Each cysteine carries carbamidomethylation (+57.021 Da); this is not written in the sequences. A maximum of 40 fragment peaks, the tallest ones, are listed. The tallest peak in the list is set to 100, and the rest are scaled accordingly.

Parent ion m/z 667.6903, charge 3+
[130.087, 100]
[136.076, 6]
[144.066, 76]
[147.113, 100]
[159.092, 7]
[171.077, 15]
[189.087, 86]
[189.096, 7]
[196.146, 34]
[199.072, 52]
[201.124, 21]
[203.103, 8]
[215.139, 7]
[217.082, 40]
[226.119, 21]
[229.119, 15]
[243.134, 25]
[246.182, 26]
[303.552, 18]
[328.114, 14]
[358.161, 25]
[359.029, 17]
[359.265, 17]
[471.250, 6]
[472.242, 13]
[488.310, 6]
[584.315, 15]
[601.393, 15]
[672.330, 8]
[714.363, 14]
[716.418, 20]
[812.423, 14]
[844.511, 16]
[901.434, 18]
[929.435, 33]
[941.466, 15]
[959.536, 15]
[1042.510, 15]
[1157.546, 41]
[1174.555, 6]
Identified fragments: 147.113 -> y1, 246.182 -> y2, 359.265 -> y3, 488.310 -> y4, 601.393 -> y5, 716.418 -> y6, 844.511 -> y7, 959.536 -> y8, 217.082 -> b2, 672.330 -> b6, 929.435 -> b8, 1042.510 -> b9, 1157.546 -> b10, 130.087 -> y1-NH3, 199.072 -> b2-H2O, 328.114 -> b3-H2O, 189.087 -> a2, 901.434 -> a8, 201.124 -> internal-LN(+0.98)-CO, 215.139 -> internal-EL-CO, 229.119 -> internal-LN(+0.98), 243.134 -> internal-EL, 358.161 -> internal-ELN(+0.98), 472.242 -> internal-LN(+0.98)KD
Best candidate: DTEGLRQELN(+0.98)KDLELVK
ID confidence: 0.99
Chemical formula: C85H145N23O32
Theoretical neutral mass: 2000.0426 Da
Explained intensity: 72%
Backbone bonds with an ion: 11 of 16
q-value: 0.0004
From protein: Apolipoprotein A-I (APOA1, A0A9L0RR06)
Organism: Equus caballus
Precursor neutral mass: 2000.049 Da

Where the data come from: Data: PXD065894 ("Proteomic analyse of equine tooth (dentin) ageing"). Organism(s): Equus caballus. Experimental condition: material: dentin. Cleavage enzyme: trypsin. Data acquired on Q Exactive HF.